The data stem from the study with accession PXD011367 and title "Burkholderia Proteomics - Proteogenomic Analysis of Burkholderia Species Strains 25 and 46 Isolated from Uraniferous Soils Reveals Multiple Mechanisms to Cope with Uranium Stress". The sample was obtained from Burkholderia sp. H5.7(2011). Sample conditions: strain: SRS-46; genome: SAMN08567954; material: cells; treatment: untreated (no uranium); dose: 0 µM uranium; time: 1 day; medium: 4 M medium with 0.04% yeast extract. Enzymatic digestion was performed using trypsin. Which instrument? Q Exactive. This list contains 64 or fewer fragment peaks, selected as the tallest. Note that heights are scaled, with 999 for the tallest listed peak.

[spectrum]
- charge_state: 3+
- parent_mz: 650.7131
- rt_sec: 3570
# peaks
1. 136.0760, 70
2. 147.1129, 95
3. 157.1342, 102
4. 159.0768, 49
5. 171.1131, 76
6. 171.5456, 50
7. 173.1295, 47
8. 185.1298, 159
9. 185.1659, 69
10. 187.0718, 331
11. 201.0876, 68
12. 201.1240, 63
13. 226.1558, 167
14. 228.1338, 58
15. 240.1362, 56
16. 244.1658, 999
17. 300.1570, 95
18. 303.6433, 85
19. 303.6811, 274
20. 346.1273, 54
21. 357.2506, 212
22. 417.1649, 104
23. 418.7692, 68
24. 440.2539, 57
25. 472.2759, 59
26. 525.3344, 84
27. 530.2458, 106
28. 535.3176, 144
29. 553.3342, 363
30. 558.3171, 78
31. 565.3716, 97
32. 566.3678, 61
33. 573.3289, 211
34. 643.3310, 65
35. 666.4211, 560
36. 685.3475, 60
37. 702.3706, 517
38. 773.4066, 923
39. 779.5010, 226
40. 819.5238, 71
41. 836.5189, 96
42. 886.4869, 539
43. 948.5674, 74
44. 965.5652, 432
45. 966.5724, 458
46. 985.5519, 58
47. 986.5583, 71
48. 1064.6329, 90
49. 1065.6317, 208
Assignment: TPIGALIIGEVLAETDLPK
Match confidence: confident, 99%
Modifications: none
Elemental formula: C89H152N20O28
Calculated mass: 1949.1085 Da
Precursor error: +4.6 ppm
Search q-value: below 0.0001
Measured neutral mass: 1949.117 Da
Order taken from the database: T1-A5
Interpreted peaks: y1 = 147.11, y2 = 244.17, y3 = 357.25, y4 = 472.28, y5 = 573.33, y6 = 702.37, y7 = 773.41, y8 = 886.49, y9 = 985.55, b5 = 440.25, b6 = 553.33, b7 = 666.42, b8 = 779.50, b9 = 836.52, b10 = 965.57, b11 = 1064.63, y2-H2O = 226.16, y6-NH3 = 685.35, b6-H2O = 535.32, a2 = 171.11, internal AL-CO = 157.13, internal GE-CO = 159.08, internal AL = 185.13, internal GE = 187.07, internal AE = 201.09, internal IGE = 300.16, internal ETD = 346.13, internal AETD = 417.16, internal PIGALI = 565.37, b10 isotope = 966.57, y9 isotope = 986.56